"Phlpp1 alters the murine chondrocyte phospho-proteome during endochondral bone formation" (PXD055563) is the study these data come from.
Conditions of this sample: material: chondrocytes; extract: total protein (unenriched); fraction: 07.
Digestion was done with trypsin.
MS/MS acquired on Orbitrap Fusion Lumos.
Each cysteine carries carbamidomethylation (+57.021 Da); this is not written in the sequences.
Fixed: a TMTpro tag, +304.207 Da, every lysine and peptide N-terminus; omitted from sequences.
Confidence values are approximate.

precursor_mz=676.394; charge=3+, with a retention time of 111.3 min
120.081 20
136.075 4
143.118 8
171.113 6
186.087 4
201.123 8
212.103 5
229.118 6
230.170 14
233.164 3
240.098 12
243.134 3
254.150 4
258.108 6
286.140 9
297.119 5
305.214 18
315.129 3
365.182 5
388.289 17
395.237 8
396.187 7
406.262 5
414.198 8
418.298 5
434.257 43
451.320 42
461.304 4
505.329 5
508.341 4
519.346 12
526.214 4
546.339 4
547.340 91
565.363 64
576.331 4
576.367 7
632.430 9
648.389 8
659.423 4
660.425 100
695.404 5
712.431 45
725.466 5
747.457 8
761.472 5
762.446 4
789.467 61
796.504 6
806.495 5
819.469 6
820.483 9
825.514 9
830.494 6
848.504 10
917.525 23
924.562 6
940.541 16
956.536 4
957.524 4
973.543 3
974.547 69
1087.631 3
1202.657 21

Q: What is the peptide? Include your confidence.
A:
1. EIIEQGIDLFNK | near certain

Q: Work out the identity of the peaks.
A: y1 +K 451.32; y2 +N 565.36; y3 +F 712.43; y4 +L 825.51; y5 +D 940.54; b1 +E 434.26; b2 +I 547.34; b3 +I 660.43; b4 +E 789.47; b5 +Q 917.53; b6 +G 974.55; b7 +I 1087.63; b8 +D 1202.66; y3-NH3 695.40; b6-H2O 956.54; b6-NH3 957.52; a1 406.26; a2 519.35; a3 632.43; a4 761.47; int GI-CO 143.12; int GI 171.11; int QG 186.09; int ID-CO 201.12; int ID 229.12; int EQ-H2O 240.10; int IE 243.13; int EQ 258.11; int GID 286.14; int EQG-H2O 297.12; int EQG 315.13; int QGID 414.20; immonium F 120.08; whole tag 305.21

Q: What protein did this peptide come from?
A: Brefeldin A-inhibited guanine nucleotide-exchange protein 1 (Arfgef1, G3X9K3), residues 697 to 708.

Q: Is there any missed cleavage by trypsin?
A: Missed sites: 0.